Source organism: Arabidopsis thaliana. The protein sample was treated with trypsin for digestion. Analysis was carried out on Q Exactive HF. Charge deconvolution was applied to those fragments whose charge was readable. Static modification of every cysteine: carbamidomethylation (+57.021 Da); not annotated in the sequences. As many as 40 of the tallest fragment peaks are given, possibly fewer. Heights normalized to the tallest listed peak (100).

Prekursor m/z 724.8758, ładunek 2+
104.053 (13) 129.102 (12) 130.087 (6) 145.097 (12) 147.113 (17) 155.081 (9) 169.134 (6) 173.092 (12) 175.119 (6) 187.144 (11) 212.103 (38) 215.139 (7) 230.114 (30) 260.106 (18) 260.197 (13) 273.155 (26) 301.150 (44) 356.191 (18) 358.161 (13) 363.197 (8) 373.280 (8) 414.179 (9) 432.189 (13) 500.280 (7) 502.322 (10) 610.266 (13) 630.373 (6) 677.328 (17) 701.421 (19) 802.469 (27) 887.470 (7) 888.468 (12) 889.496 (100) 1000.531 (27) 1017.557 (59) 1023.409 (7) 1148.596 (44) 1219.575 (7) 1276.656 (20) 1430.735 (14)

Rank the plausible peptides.
ATGAMQSTAQELLK
Assignment confidence: 0.99

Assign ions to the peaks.
| m/z | ion |
|---|---|
| 104.053 | immonium M |
| 129.102 | y1-H2O |
| 130.087 | y1-NH3 |
| 145.097 | a2 |
| 147.113 | y1 |
| 155.081 | b2-H2O |
| 173.092 | b2 |
| 212.103 | b3-H2O |
| 230.114 | b3 |
| 260.106 | int MQ |
| 260.197 | y2 |
| 273.155 | a4 |
| 301.150 | b4 |
| 373.280 | y3 |
| 414.179 | b5-H2O |
| 432.189 | b5 |
| 500.280 | y9-H2O(2+) |
| 502.322 | y4 |
| 701.421 | y6 |
| 802.469 | y7 |
| 889.496 | y8 |
| 1000.531 | y9-NH3 |
| 1017.557 | y9 |
| 1148.596 | y10 |
| 1276.656 | y12 |

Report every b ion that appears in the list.
b2, b3, b4 and b5.

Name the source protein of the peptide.
TPR5 (At1g56440, A0A178WG02), residues 206 to 219 (shared; other genes: 4).

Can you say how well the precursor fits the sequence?
m/z calculated: 724.8743. Resulting error: +2.0 ppm.

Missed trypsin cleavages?
The peptide contains none.